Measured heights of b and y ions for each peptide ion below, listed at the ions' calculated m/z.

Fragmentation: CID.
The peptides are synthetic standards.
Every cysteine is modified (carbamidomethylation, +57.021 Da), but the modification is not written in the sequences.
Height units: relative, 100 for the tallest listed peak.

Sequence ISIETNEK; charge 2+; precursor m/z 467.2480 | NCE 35
mz: 201.123; relInt: 27; assignment: b2
mz: 314.207; relInt: 2; assignment: b3
mz: 367.190; relInt: 23; assignment: y6 2+
mz: 390.198; relInt: 4; assignment: y3
mz: 410.706; relInt: 2; assignment: y7 2+
mz: 443.250; relInt: 8; assignment: b4
mz: 491.246; relInt: 15; assignment: y4
mz: 620.289; relInt: 45; assignment: y5
mz: 733.373; relInt: 100; assignment: y6
mz: 787.383; relInt: 2; assignment: b7
mz: 820.405; relInt: 40; assignment: y7

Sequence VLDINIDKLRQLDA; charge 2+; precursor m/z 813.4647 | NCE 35
mz: 328.187; relInt: 11; assignment: b3
mz: 441.271; relInt: 3; assignment: b4
mz: 446.225; relInt: 2; assignment: y4
mz: 456.263; relInt: 4; assignment: b8 2+
mz: 536.311; relInt: 2; assignment: y9 2+
mz: 555.314; relInt: 8; assignment: b5
mz: 590.856; relInt: 3; assignment: b10 2+
mz: 593.333; relInt: 6; assignment: y10 2+
mz: 602.326; relInt: 17; assignment: y5
mz: 649.875; relInt: 22; assignment: y11 2+
mz: 654.885; relInt: 7; assignment: b11 2+
mz: 668.398; relInt: 9; assignment: b6
mz: 707.388; relInt: 15; assignment: y12 2+
mz: 711.427; relInt: 13; assignment: b12 2+
mz: 715.410; relInt: 14; assignment: y6
mz: 763.930; relInt: 5; assignment: y13 2+
mz: 768.941; relInt: 100; assignment: b13 2+
mz: 783.425; relInt: 11; assignment: b7
mz: 843.505; relInt: 23; assignment: y7
mz: 911.520; relInt: 2; assignment: b8
mz: 958.532; relInt: 22; assignment: y8
mz: 1024.604; relInt: 8; assignment: b9
mz: 1071.616; relInt: 9; assignment: y9
mz: 1180.705; relInt: 6; assignment: b10
mz: 1185.659; relInt: 15; assignment: y10
mz: 1298.743; relInt: 2; assignment: y11
mz: 1413.770; relInt: 3; assignment: y12

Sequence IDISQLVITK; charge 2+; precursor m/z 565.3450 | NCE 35
mz: 229.118; relInt: 25; assignment: b2
mz: 248.160; relInt: 23; assignment: y2
mz: 287.202; relInt: 1; assignment: y5 2+
mz: 342.202; relInt: 20; assignment: b3
mz: 351.231; relInt: 2; assignment: y6 2+
mz: 361.245; relInt: 60; assignment: y3
mz: 394.747; relInt: 4; assignment: y7 2+
mz: 429.234; relInt: 20; assignment: b4
mz: 451.289; relInt: 34; assignment: y8 2+
mz: 460.313; relInt: 47; assignment: y4
mz: 508.803; relInt: 100; assignment: y9 2+
mz: 557.293; relInt: 14; assignment: b5
mz: 573.397; relInt: 31; assignment: y5
mz: 670.377; relInt: 23; assignment: b6
mz: 701.456; relInt: 26; assignment: y6
mz: 769.445; relInt: 36; assignment: b7
mz: 788.488; relInt: 90; assignment: y7
mz: 882.529; relInt: 22; assignment: b8
mz: 901.572; relInt: 81; assignment: y8
mz: 983.577; relInt: 15; assignment: b9
mz: 1016.599; relInt: 14; assignment: y9

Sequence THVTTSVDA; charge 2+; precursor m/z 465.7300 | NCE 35
mz: 205.082; relInt: 35; assignment: y2
mz: 304.150; relInt: 3; assignment: y3
mz: 338.182; relInt: 2; assignment: b3
mz: 363.693; relInt: 13; assignment: b7 2+
mz: 391.182; relInt: 3; assignment: y4
mz: 421.206; relInt: 100; assignment: b8 2+
mz: 439.230; relInt: 7; assignment: b4
mz: 492.230; relInt: 2; assignment: y5
mz: 540.278; relInt: 5; assignment: b5
mz: 627.310; relInt: 11; assignment: b6
mz: 726.378; relInt: 56; assignment: b7
mz: 841.405; relInt: 12; assignment: b8

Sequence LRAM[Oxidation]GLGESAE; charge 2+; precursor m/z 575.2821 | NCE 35
mz: 219.098; relInt: 19; assignment: y2
mz: 270.192; relInt: 16; assignment: b2
mz: 306.130; relInt: 23; assignment: y3
mz: 329.689; relInt: 3; assignment: b6 2+
mz: 341.230; relInt: 6; assignment: b3
mz: 422.721; relInt: 8; assignment: b8 2+
mz: 435.172; relInt: 13; assignment: y4
mz: 466.237; relInt: 30; assignment: b9 2+
mz: 488.265; relInt: 81; assignment: b4
mz: 492.194; relInt: 44; assignment: y5
mz: 501.755; relInt: 94; assignment: b10 2+
mz: 518.740; relInt: 6; assignment: y10 2+
mz: 545.286; relInt: 12; assignment: b5
mz: 605.278; relInt: 3; assignment: y6
mz: 658.370; relInt: 74; assignment: b6
mz: 662.299; relInt: 19; assignment: y7
mz: 715.392; relInt: 13; assignment: b7
mz: 809.335; relInt: 4; assignment: y8
mz: 844.435; relInt: 100; assignment: b8
mz: 880.372; relInt: 29; assignment: y9
mz: 931.467; relInt: 53; assignment: b9
mz: 1002.504; relInt: 70; assignment: b10

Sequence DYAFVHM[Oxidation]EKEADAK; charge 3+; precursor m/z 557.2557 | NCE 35
mz: 218.150; relInt: 21; assignment: y2
mz: 279.098; relInt: 10; assignment: b2
mz: 350.135; relInt: 7; assignment: b3
mz: 440.687; relInt: 1; assignment: b7 2+
mz: 469.218; relInt: 3; assignment: y8 2+
mz: 497.203; relInt: 4; assignment: b4
mz: 537.748; relInt: 10; assignment: y9 2+
mz: 587.282; relInt: 11; assignment: y10 2+
mz: 596.271; relInt: 2; assignment: b5
mz: 633.777; relInt: 2; assignment: b10 2+
mz: 660.816; relInt: 25; assignment: y11 2+
mz: 661.352; relInt: 12; assignment: y6
mz: 669.295; relInt: 5; assignment: b11 2+
mz: 696.335; relInt: 54; assignment: y12 2+
mz: 726.809; relInt: 100; assignment: b12 2+
mz: 733.330; relInt: 1; assignment: b6
mz: 762.327; relInt: 1; assignment: b13 2+
mz: 1009.408; relInt: 2; assignment: b8

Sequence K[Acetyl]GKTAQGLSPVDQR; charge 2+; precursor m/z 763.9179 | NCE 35
mz: 228.134; relInt: 3; assignment: b2
mz: 303.178; relInt: 83; assignment: y2
mz: 356.229; relInt: 9; assignment: b3
mz: 357.201; relInt: 2; assignment: b7 2+
mz: 418.204; relInt: 5; assignment: y3
mz: 457.277; relInt: 9; assignment: b4
mz: 500.265; relInt: 2; assignment: y9 2+
mz: 528.314; relInt: 12; assignment: b5
mz: 586.307; relInt: 1; assignment: y11 2+
mz: 614.326; relInt: 41; assignment: y5
mz: 650.354; relInt: 11; assignment: y12 2+
mz: 656.373; relInt: 19; assignment: b6
mz: 678.865; relInt: 6; assignment: y13 2+
mz: 701.358; relInt: 39; assignment: y6
mz: 713.394; relInt: 4; assignment: b7
mz: 814.442; relInt: 8; assignment: y7
mz: 826.478; relInt: 20; assignment: b8
mz: 871.463; relInt: 41; assignment: y8
mz: 913.510; relInt: 25; assignment: b9
mz: 999.522; relInt: 17; assignment: y9
mz: 1070.559; relInt: 22; assignment: y10
mz: 1109.631; relInt: 8; assignment: b11
mz: 1171.607; relInt: 25; assignment: y11
mz: 1224.658; relInt: 100; assignment: b12
mz: 1299.702; relInt: 1; assignment: y12
mz: 1352.717; relInt: 3; assignment: b13

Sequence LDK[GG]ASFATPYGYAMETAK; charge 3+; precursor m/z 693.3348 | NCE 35
mz: 229.118; relInt: 2; assignment: b2
mz: 319.198; relInt: 4; assignment: y3
mz: 407.194; relInt: 2; assignment: y7 2+
mz: 424.219; relInt: 3; assignment: b7 2+
mz: 435.705; relInt: 1; assignment: y8 2+
mz: 448.240; relInt: 10; assignment: y4
mz: 471.256; relInt: 5; assignment: b3
mz: 474.743; relInt: 19; assignment: b8 2+
mz: 517.237; relInt: 1; assignment: y9 2+
mz: 523.269; relInt: 3; assignment: b9 2+
mz: 542.293; relInt: 6; assignment: b4
mz: 565.763; relInt: 100; assignment: y10 2+
mz: 579.281; relInt: 14; assignment: y5
mz: 604.801; relInt: 9; assignment: b10 2+
mz: 616.287; relInt: 30; assignment: y11 2+
mz: 629.325; relInt: 8; assignment: b5
mz: 633.312; relInt: 14; assignment: b11 2+
mz: 650.318; relInt: 21; assignment: y6
mz: 651.805; relInt: 8; assignment: y12 2+
mz: 714.843; relInt: 3; assignment: b12 2+
mz: 725.340; relInt: 3; assignment: y13 2+
mz: 750.362; relInt: 5; assignment: b13 2+
mz: 768.856; relInt: 3; assignment: y14 2+
mz: 776.394; relInt: 5; assignment: b6
mz: 804.374; relInt: 10; assignment: y15 2+
mz: 813.381; relInt: 19; assignment: y7
mz: 815.882; relInt: 7; assignment: b14 2+
mz: 847.431; relInt: 17; assignment: b7
mz: 870.403; relInt: 24; assignment: y8
mz: 880.403; relInt: 6; assignment: b15 2+
mz: 925.443; relInt: 8; assignment: y16 2+
mz: 930.927; relInt: 5; assignment: b16 2+
mz: 948.479; relInt: 54; assignment: b8
mz: 966.446; relInt: 5; assignment: b17 2+
mz: 982.957; relInt: 2; assignment: y17 2+
mz: 1033.466; relInt: 13; assignment: y9
mz: 1130.519; relInt: 29; assignment: y10
mz: 1231.566; relInt: 1; assignment: y11

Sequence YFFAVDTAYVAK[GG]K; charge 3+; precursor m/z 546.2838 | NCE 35
mz: 280.182; relInt: 6; assignment: y4 2+
mz: 311.139; relInt: 23; assignment: b2
mz: 361.713; relInt: 12; assignment: y5 2+
mz: 389.251; relInt: 7; assignment: y2
mz: 397.232; relInt: 2; assignment: y6 2+
mz: 447.756; relInt: 3; assignment: y7 2+
mz: 458.207; relInt: 9; assignment: b3
mz: 460.288; relInt: 37; assignment: y3
mz: 505.269; relInt: 7; assignment: y8 2+
mz: 529.245; relInt: 5; assignment: b4
mz: 554.803; relInt: 2; assignment: y9 2+
mz: 559.356; relInt: 29; assignment: y4
mz: 590.322; relInt: 20; assignment: y10 2+
mz: 628.313; relInt: 5; assignment: b5
mz: 663.856; relInt: 100; assignment: y11 2+
mz: 722.420; relInt: 22; assignment: y5
mz: 737.390; relInt: 13; assignment: y12 2+
mz: 743.340; relInt: 2; assignment: b6
mz: 745.869; relInt: 2; assignment: b12 2+
mz: 793.457; relInt: 3; assignment: y6
mz: 844.388; relInt: 4; assignment: b7
mz: 894.504; relInt: 1; assignment: y7
mz: 915.425; relInt: 12; assignment: b8
mz: 1078.488; relInt: 7; assignment: b9